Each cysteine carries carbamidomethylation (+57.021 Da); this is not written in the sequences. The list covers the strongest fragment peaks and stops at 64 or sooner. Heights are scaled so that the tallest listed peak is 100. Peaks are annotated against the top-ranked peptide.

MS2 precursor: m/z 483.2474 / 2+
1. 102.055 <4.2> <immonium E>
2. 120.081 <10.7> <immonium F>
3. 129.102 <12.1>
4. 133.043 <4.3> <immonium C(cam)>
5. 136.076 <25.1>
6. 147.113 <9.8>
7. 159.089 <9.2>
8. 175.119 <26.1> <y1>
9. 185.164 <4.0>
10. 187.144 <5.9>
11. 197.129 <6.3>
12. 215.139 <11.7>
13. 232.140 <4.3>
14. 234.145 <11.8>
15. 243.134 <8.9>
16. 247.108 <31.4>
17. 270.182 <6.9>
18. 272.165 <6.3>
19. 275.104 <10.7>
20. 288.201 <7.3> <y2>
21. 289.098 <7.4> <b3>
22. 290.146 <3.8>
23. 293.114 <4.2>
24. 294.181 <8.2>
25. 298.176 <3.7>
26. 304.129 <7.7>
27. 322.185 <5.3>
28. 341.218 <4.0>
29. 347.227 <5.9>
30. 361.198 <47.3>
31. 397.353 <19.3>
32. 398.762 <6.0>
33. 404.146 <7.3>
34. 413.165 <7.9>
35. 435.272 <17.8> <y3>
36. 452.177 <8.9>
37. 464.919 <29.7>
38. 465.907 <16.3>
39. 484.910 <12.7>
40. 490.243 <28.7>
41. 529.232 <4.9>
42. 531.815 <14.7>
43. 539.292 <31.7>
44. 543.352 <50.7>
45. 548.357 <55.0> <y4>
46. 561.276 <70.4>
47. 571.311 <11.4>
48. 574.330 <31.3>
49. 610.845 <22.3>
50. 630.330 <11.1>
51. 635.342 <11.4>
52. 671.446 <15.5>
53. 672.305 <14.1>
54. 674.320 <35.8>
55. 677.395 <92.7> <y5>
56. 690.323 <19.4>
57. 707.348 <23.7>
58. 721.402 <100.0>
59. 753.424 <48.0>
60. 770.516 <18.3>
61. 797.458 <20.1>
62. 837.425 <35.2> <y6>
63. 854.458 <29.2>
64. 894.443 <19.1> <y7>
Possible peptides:
1. AGCELFLR [99%]
Elemental formula: C42H68N12O12S; Error: +0.2 ppm; Share of listed intensity explained: 22%; Cleavages seen: 7 of 7; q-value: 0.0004; Species: Chlamydomonas reinhardtii; Neutral mass: 964.480 Da; Residues whose order the peaks leave open: none

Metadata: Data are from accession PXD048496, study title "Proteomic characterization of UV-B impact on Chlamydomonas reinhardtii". Sample source (organism): Chlamydomonas reinhardtii. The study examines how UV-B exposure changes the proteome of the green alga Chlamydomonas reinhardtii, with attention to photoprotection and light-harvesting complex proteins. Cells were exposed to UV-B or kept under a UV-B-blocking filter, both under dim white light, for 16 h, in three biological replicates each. Conditions of this sample: material: cells, membrane-enriched pellet; treatment: UV-B; time: 16 h; medium: High Salt Medium. Proteins were digested with trypsin. The mass spectrometer used for acquisition was Q Exactive HF.